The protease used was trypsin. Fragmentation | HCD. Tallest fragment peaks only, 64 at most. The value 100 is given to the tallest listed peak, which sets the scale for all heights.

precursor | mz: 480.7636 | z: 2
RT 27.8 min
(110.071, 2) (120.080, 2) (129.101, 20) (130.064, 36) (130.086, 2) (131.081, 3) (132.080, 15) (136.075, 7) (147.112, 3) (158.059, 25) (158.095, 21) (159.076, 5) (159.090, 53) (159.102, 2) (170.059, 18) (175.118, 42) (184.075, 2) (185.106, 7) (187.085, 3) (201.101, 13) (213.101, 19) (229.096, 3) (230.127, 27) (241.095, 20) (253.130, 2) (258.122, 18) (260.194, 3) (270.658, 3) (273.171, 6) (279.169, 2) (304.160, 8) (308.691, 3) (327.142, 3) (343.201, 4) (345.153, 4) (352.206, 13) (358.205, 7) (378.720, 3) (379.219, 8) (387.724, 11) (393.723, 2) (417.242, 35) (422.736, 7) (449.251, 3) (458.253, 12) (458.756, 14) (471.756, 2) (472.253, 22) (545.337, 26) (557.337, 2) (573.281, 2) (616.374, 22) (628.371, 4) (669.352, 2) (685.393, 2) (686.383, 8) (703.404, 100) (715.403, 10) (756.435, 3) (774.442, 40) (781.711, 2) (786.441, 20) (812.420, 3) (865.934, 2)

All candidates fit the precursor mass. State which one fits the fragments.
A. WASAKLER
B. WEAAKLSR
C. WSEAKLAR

The peptide is WASAKLER (A). In terms of matched b and y ions, the counts are 13 for A, 3 for B and 3 for C.

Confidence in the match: 0.99
Peak annotations:
- 175.12: y1
- 304.16: y2
- 417.24: y3
- 545.34: y4
- 273.17: y4^2+
- 616.37: y5
- 308.69: y5^2+
- 703.40: y6
- 352.21: y6^2+
- 774.44: y7
- 387.72: y7^2+
- 258.12: b2
- 345.15: b3
- 685.39: y6-H2O
- 686.38: y6-NH3
- 343.20: y6-H2O^2+
- 756.44: y7-H2O
- 378.72: y7-H2O^2+
- 327.14: b3-H2O
- 230.13: a2
- 471.76: prec-H2O^2+
- 472.25: prec-NH3^2+
- 131.08: int(AS-CO)
- 159.08: int(AS)
- 358.21: int(ASAK)
- 159.09: immonium W